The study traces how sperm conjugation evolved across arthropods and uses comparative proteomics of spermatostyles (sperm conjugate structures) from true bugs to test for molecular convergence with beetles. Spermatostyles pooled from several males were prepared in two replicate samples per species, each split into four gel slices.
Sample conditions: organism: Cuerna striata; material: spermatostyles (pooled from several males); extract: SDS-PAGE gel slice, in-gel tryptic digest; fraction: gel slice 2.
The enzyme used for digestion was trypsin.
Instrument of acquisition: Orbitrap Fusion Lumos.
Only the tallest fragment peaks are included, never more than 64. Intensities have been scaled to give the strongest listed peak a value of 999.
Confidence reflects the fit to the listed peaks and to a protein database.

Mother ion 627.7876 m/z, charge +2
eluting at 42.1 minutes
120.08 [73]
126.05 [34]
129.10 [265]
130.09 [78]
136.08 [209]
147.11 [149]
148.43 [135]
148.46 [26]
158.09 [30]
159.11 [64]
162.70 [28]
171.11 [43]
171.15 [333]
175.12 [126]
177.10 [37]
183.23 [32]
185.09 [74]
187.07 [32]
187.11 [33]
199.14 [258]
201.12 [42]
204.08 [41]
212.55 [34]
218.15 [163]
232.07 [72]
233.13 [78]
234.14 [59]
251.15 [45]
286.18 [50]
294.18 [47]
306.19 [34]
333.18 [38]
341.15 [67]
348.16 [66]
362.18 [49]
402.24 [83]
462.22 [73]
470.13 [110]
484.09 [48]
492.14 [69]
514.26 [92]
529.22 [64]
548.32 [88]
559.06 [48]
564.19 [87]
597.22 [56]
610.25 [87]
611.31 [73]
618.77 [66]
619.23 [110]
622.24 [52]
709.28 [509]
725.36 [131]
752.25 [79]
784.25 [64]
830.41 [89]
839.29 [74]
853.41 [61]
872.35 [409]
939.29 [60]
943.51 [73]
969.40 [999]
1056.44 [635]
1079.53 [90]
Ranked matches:
1. VVSPYSC[Carbamidomethyl]EDAK 0.99
Calculated monoisotopic mass: 1253.5598 Da
Cleavages seen: 9 of 10
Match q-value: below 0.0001
From protein: Pyruvate dehydrogenase E1 component subunit beta (g.38654, A0A1B6F652)
Order not shown by the fragments: none
Annotated peaks: 969.40 is y8, 1056.44 is y9, 709.28 is y6, 872.35 is y7, 171.15 is a2, 129.10 is y1-H2O, 199.14 is b2, 136.08 is Y immonium, 218.15 is y2, 147.11 is y1, 130.09 is y1-NH3, 185.09 is internal SP, 462.22 is y4, 492.14 is internal SC[Carbamidomethyl]ED, 618.77 is prec-H2O 2+, 348.16 is internal SPY, 622.24 is y5, 286.18 is b3, 201.12 is y2-NH3, 333.18 is y3, 187.07 is internal DA